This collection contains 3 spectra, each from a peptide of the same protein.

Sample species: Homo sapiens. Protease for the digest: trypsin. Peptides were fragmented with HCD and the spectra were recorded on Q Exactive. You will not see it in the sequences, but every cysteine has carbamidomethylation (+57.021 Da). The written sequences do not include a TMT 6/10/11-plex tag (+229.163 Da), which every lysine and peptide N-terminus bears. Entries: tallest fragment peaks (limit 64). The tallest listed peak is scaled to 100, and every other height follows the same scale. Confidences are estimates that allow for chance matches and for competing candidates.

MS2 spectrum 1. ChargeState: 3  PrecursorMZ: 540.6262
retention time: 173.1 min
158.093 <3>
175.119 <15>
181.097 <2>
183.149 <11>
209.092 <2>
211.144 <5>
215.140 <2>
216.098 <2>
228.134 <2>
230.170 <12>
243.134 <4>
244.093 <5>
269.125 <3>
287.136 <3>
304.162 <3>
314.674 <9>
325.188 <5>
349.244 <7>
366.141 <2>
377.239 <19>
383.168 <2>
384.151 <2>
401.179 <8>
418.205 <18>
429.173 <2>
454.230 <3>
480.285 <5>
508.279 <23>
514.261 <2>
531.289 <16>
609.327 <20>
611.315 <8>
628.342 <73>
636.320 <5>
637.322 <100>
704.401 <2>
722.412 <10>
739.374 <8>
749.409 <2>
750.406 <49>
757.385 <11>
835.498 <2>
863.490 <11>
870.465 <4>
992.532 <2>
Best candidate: FMELLEPLNER
Assignment confidence: 99%
Fragment annotation:
m/z 175.12: y1
m/z 304.16: y2
m/z 418.21: y3
m/z 531.29: y4
m/z 628.34: y5
m/z 314.67: y5^2
m/z 757.39: y6
m/z 870.47: y7
m/z 377.24: b1
m/z 508.28: b2
m/z 637.32: b3
m/z 750.41: b4
m/z 863.49: b5
m/z 992.53: b6
m/z 158.09: y1-17
m/z 287.14: y2-17
m/z 401.18: y3-17
m/z 514.26: y4-17
m/z 611.32: y5-17
m/z 739.37: y6-18
m/z 349.24: a1
m/z 480.29: a2
m/z 609.33: a3
m/z 722.41: a4
m/z 835.50: a5
m/z 183.15: int(PL-28)
m/z 211.14: int(PL)
m/z 215.14: int(EL-28)
m/z 216.10: int(NE-28)
m/z 228.13: int(LN)
m/z 243.13: int(EL)
m/z 244.09: int(NE)
m/z 325.19: int(PLN)
m/z 454.23: int(EPLN)
m/z 230.17: whole tag

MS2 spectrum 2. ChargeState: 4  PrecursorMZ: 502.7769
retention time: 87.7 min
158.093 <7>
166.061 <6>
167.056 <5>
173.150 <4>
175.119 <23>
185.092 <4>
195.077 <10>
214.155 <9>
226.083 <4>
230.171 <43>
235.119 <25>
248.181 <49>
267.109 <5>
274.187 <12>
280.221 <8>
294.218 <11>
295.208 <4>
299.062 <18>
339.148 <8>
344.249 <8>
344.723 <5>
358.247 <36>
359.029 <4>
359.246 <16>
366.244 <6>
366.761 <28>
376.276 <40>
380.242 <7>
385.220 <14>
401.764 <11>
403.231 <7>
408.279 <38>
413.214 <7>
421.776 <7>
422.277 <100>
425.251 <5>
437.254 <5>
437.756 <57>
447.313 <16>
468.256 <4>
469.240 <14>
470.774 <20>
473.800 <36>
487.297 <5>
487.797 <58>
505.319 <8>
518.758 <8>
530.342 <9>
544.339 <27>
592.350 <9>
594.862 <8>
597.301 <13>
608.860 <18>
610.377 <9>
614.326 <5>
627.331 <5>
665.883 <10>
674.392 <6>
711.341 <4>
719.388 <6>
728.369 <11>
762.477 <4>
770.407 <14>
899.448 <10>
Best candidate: KQQMLENQM[Oxidation]EVR
Assignment confidence: 90%
Fragment annotation:
m/z 175.12: y1
m/z 274.19: y2
m/z 403.23: y3
m/z 294.22: b1^2
m/z 358.25: b2^2
m/z 422.28: b3^2
m/z 487.80: b4^2
m/z 544.34: b5^2
m/z 608.86: b6^2
m/z 665.88: b7^2
m/z 158.09: y1-17
m/z 385.22: y3-18
m/z 614.33: y5-64
m/z 728.37: y6-64
m/z 230.17: whole tag

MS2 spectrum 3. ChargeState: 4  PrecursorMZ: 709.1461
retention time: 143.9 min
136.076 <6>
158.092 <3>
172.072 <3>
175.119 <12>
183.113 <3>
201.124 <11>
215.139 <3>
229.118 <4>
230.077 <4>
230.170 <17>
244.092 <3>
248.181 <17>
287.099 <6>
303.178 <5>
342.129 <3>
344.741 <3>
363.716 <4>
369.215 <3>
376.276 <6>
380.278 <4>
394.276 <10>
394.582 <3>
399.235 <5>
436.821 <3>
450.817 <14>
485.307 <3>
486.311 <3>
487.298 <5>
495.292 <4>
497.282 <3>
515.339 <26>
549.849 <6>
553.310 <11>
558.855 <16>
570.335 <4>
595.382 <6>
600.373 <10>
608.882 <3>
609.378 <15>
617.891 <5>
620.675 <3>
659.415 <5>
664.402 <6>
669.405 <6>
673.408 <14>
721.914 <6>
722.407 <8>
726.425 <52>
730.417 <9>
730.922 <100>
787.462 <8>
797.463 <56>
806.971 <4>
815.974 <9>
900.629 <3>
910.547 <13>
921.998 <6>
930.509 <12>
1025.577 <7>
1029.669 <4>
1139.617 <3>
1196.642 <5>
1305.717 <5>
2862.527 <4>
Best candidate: TKVIESTQDLGNDLAGVM[Oxidation]ALQR
Assignment confidence: 99%
Fragment annotation:
m/z 175.12: y1
m/z 303.18: y2
m/z 487.30: y4
m/z 344.74: b2^2
m/z 394.28: b3^2
m/z 900.63: b4
m/z 450.82: b4^2
m/z 1029.67: b5
m/z 515.34: b5^2
m/z 558.86: b6^2
m/z 609.38: b7^2
m/z 673.41: b8^2
m/z 730.92: b9^2
m/z 787.46: b10^2
m/z 815.97: b11^2
m/z 930.51: b13^2
m/z 158.09: y1-17
m/z 399.24: y3-17
m/z 570.34: y5-64
m/z 669.41: y6-64
m/z 726.43: y7-64
m/z 797.46: y8-64
m/z 910.55: y9-64
m/z 1025.58: y10-64
m/z 1139.62: y11-64
m/z 1196.64: y12-64
m/z 549.85: b6-18^2
m/z 600.37: b7-18^2
m/z 664.40: b8-18^2
m/z 721.91: b9-18^2
m/z 722.41: b9-17^2
m/z 806.97: b11-18^2
m/z 922.00: b13-17^2
m/z 172.07: int(GN)
m/z 201.12: int(DL-28)
m/z 229.12: int(DL)
m/z 230.08: int(ND)
m/z 244.09: int(QD)
m/z 287.10: int(GND)
m/z 230.17: whole tag

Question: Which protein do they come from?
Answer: Spectrin beta chain, non-erythrocytic 1 (SPTBN1, Q01082).